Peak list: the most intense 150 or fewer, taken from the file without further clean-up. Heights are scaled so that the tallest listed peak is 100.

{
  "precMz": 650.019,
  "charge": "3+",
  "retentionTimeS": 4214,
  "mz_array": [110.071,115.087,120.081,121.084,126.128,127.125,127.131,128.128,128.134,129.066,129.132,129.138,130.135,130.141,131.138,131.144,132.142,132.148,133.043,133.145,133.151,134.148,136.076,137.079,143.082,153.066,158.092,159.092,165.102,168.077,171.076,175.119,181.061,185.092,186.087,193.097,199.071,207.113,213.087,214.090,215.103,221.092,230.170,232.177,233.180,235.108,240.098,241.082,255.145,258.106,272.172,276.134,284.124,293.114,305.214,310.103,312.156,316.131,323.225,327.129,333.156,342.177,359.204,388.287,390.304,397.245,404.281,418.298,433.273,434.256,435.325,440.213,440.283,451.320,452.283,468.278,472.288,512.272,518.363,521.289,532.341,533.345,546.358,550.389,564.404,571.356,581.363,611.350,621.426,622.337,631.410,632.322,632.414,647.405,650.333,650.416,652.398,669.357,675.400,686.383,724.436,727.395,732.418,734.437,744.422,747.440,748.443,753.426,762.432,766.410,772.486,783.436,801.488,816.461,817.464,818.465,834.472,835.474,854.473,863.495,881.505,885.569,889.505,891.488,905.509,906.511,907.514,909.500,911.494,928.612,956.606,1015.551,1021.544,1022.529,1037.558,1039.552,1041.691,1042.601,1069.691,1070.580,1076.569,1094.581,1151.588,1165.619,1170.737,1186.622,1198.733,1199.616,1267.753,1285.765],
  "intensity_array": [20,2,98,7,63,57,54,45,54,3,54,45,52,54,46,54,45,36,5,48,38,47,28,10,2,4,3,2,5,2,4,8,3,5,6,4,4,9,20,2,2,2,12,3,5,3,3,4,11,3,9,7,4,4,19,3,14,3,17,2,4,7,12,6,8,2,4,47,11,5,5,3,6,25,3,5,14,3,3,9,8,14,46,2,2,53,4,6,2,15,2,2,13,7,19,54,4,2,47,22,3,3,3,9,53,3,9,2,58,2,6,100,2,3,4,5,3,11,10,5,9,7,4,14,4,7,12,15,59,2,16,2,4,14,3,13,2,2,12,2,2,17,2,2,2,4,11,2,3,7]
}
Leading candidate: [TMTpro]-LQESFQGAPDVISPR 0.99
Modifications: a TMTpro tag on the N-terminus
Formula: C80[13C]7H139N21[15N]2O27
Bond coverage: 14 of 14
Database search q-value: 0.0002
From protein: Tripartite motif-containing protein 46 (Trim46, A0A0G2JXN2)
Protein positions: 615-629
Labelled peaks:
120.081  Imm-F
121.084  Imm-F iso1
126.128  tag reporter
127.125  tag reporter
127.131  tag reporter
128.128  tag reporter
128.134  tag reporter
129.066  internal GA
129.132  tag reporter
129.138  tag reporter
130.135  tag reporter
130.141  tag reporter
131.138  tag reporter
131.144  tag reporter
132.142  tag reporter
132.148  tag reporter
133.145  tag reporter
133.151  tag reporter
134.148  tag reporter
158.092  y1-NH3
175.119  y1
185.092  internal SP
186.087  internal QG
207.113  internal SF-CO
213.087  internal PD
214.090  internal PD iso1
215.103  internal DV
235.108  internal SF
240.098  internal QE-H2O
255.145  y2-NH3
258.106  internal QE
272.172  y2
276.134  internal FQ
284.124  internal APD
305.214  intact tag
312.156  internal PDV
333.156  internal FQG
342.177  y3-NH3
359.204  y3
390.304  a1
397.245  internal VISP
418.298  b1
472.288  y4
512.272  internal PDVIS
518.363  a2
546.358  b2
571.356  y5
647.405  a3
669.357  y6-NH3
675.400  b3
686.383  y6
734.437  a4
744.422  b4-H2O
762.432  b4
766.410  y7-NH3
783.436  y7
854.473  y8
881.505  a5
891.488  b5-H2O
909.500  b5
911.494  y9
1021.544  y10-H2O
1022.529  y10-NH3
1037.558  b6
1039.552  y10
1076.569  b7-H2O
1094.581  b7
1165.619  b8
1186.622  y11

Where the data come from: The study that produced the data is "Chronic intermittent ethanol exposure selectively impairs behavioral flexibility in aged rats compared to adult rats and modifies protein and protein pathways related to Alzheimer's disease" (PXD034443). The material is from Rattus norvegicus. The sample: material: hippocampus; time: young adult (8 weeks old at start); tmt mix: ethanol gavage and water gavage rats; fraction: 23. The proteins underwent trypsin digestion. Mass spectrometer used: Q Exactive HF.